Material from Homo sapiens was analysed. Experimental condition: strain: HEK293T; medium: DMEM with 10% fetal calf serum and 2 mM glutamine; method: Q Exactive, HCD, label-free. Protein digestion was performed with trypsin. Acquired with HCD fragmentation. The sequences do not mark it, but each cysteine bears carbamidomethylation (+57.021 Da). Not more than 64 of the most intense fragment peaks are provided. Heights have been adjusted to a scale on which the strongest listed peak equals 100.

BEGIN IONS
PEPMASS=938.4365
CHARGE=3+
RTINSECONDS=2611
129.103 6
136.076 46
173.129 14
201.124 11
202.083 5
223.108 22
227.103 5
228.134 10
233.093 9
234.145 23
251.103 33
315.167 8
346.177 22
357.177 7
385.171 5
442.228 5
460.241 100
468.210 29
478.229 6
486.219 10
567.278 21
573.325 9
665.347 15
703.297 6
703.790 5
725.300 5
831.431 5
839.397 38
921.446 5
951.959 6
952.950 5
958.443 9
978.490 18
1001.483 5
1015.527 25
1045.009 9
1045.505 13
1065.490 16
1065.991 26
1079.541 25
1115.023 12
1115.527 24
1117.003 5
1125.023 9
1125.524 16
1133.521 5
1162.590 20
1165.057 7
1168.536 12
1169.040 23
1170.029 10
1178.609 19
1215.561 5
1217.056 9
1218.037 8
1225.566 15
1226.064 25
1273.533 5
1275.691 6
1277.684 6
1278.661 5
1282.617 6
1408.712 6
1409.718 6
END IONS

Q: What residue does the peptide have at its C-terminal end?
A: Lysine, symbol K.

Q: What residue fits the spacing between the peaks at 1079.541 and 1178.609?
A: The spacing comes out at 99.068. That corresponds to valine (V), residue mass 99.068.

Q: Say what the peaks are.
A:
y2 +SK	234.145
y4 +PE	460.241
y5 +L	573.325
y9	978.490
y10 +T	1079.541
y11 +V	1178.609
y12 +V	1277.684
y13 +M	1408.712
y18++	951.959
y19++ +V	1001.483
y20++ +S	1045.009
y21++ +C	1125.023
y22++ +S	1168.536
y23++ +N	1225.566
b2 +YS	251.103
b4 +IN	478.229
b6 +SC	725.300
b13++	703.297
b23++	1226.064
y1-H2O	129.103
y4-H2O	442.228
b2-H2O	233.093
b3-H2O	346.177
b23-H2O++	1217.056
a2	223.108
int SI-CO	173.129
int SI	201.124
int NS	202.083
int PE	227.103
int IN	228.134
int SIN	315.167
immonium Y	136.076
y20++ M+1	1045.505
y21++ M+1	1125.524
y22++ M+1	1169.040
y13 M+1	1409.718

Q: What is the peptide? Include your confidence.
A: YSINSCSVNGGHEMVVTGSNFLPESK
How sure: 99%
Other possibilities: -

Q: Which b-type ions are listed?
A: b2, b4, b6, b13 and b23.

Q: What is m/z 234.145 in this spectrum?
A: Assignment for m/z 234.145: y2, i.e. the last 2 residues (SK), charge 1+.

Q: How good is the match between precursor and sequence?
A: m/z calculated: 938.4338. Resulting error: +2.9 ppm.